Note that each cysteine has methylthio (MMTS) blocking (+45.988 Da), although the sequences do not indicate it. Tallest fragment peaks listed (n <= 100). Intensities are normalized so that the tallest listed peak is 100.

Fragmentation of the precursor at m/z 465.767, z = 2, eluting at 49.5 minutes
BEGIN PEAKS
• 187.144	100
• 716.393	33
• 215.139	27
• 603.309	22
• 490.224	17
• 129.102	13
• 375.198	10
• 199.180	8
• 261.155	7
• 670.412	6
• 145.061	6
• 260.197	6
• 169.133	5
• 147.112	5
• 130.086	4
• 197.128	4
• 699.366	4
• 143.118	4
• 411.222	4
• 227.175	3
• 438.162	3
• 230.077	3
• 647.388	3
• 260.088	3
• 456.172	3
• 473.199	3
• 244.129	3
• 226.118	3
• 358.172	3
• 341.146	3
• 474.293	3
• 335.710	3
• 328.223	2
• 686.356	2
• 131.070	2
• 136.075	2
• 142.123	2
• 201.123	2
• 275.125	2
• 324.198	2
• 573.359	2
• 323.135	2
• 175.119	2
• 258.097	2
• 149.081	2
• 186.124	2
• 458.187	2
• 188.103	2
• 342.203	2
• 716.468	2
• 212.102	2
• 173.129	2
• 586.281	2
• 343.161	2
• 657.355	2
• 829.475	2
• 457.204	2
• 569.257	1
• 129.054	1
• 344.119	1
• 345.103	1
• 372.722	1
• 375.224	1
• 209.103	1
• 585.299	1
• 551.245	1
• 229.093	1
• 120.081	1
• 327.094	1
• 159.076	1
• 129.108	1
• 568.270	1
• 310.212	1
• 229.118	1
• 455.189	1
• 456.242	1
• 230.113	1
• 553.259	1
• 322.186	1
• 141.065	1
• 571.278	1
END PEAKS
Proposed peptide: TLLLDNNK (prob. 0.99)
Modifications: none
Formula: C40H71N11O14
Calculated monoisotopic mass: 929.5182 Da
Explained intensity: 72%
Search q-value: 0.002
Measured neutral mass: 929.519 Da
Residues whose order the peaks leave open: none
Peaks accounted for: 129.10 is y1-18, 130.09 is y1-17, 147.11 is y1, 187.14 is a2, 197.13 is b2-18, 199.18 is LL-28 internal, 201.12 is LD-28 internal, 215.14 is b2, 227.18 is LL internal, 229.09 is NN internal, 229.12 is LD internal, 230.08 is DN internal, 244.13 is y2-17, 261.16 is y2, 310.21 is b3-18, 328.22 is b3, 342.20 is LLD internal, 343.16 is LDN internal, 344.12 is DNN internal, 358.17 is y3-17, 375.20 is y3, 456.24 is LLDN internal, 457.20 is LDNN internal, 473.20 is y4-17, 490.22 is y4, 585.30 is y5-18, 586.28 is y5-17, 603.31 is y5, 699.37 is y6-17, 716.39 is y6, 829.48 is y7

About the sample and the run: The sample was prepared from Marchantia polymorpha. Peptides were produced with trypsin as the protease. Which instrument and fragmentation? Orbitrap Exploris 480 and HCD.